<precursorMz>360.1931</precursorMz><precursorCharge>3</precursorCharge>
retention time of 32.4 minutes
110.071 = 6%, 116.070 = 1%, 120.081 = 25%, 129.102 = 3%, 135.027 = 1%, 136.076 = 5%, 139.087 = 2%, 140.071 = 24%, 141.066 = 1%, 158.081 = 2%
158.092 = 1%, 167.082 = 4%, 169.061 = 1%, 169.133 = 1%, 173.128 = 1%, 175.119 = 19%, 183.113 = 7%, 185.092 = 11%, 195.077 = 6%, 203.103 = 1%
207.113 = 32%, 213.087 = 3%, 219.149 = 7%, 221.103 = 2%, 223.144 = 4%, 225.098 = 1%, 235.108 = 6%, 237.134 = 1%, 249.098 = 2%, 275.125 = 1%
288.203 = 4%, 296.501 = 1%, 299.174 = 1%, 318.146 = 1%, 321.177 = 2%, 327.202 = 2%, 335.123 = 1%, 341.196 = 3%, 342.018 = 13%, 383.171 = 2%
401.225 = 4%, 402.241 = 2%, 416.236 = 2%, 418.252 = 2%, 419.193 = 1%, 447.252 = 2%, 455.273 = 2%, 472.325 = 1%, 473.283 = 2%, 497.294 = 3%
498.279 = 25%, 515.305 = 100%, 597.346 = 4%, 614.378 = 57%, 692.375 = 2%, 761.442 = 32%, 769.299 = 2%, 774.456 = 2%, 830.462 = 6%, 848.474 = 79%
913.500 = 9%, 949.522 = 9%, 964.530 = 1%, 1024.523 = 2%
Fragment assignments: 120.081 imm F, 158.092 y(1)-NH3+, 167.082 internal PS-H2O, 175.119 y(1)+, 185.092 internal PS, 203.103 a(2)+, 207.113 internal SF-CO, 213.087 b(2)-H2O+, 235.108 internal SF, 299.174 y(5)-NH3++, 341.196 internal PSR, 401.225 y(3)-NH3+, 418.252 y(3)+, 497.294 y(4)-H2O+, 498.279 y(4)-NH3+, 515.305 y(4)+, 597.346 y(5)-NH3+, 614.378 y(5)+, 761.442 y(6)+, 830.462 y(7)-H2O+, 848.474 y(7)+, 949.522 y(8)+
Call: ETSFVPSRR
Est. probability: 99%
Alternative assignments: none
Monoisotopic mass: 1077.5567 Da
Precursor error: +0.7 ppm
Bond coverage: 7 of 8
Protein match: Myosin-11 (MYH11, P35749)
Species: Homo sapiens
Neutral mass: 1077.557 Da

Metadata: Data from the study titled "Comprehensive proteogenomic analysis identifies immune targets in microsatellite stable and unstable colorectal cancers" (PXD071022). Sample origin: Homo sapiens. Sample conditions: material: primary tumor tissue (colon); clinical group: colorectal adenocarcinoma; extract: HLA class I peptides (W6/32 immunoprecipitation). The samples were not digested with a protease. Instrument of acquisition: Orbitrap Ascend.